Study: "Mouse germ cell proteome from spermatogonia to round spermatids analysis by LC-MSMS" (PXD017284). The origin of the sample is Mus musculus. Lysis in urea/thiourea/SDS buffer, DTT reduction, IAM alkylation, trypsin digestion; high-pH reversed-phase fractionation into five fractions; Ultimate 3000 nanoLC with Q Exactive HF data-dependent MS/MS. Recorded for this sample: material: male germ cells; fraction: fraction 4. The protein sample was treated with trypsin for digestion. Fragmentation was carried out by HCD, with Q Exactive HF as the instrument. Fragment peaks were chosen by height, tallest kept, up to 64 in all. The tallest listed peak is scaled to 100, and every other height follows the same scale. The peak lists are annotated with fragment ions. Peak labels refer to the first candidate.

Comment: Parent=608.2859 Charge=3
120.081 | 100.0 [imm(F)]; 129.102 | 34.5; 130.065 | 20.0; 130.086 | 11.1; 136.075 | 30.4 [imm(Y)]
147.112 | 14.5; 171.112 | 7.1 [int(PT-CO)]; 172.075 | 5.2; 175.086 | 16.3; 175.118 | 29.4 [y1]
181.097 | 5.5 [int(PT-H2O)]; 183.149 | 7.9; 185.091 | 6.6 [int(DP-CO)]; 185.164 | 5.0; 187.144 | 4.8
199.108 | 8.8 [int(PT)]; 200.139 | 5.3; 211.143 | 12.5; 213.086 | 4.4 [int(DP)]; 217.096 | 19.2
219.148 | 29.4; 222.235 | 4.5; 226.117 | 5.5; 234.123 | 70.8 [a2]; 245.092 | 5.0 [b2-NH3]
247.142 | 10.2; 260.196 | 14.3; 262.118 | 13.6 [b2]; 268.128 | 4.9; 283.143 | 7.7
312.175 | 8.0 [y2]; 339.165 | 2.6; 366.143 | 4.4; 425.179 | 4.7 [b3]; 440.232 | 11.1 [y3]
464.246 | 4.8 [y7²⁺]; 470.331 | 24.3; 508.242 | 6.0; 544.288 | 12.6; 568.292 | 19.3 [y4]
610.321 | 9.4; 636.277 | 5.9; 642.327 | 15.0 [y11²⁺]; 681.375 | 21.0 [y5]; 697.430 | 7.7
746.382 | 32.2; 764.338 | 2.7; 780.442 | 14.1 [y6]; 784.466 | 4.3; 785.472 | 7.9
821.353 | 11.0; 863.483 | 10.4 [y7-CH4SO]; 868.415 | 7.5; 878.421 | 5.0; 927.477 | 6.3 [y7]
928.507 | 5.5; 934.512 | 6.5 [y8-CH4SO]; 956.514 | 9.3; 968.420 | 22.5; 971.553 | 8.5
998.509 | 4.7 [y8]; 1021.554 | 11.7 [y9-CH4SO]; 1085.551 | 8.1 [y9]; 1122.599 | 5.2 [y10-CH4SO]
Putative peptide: NFYDPTSAM(ox)VLQQHR 99%
Calculated mass: 1821.8468 Da; Matched intensity: 51%; Bonds covered: 12 of 14; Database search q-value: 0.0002; From protein: Piwi-like protein 2 (Piwil2, Q8CDG1); Position in protein: 340-354; Protein's organism: Mus musculus; Neutral mass: 1821.836 Da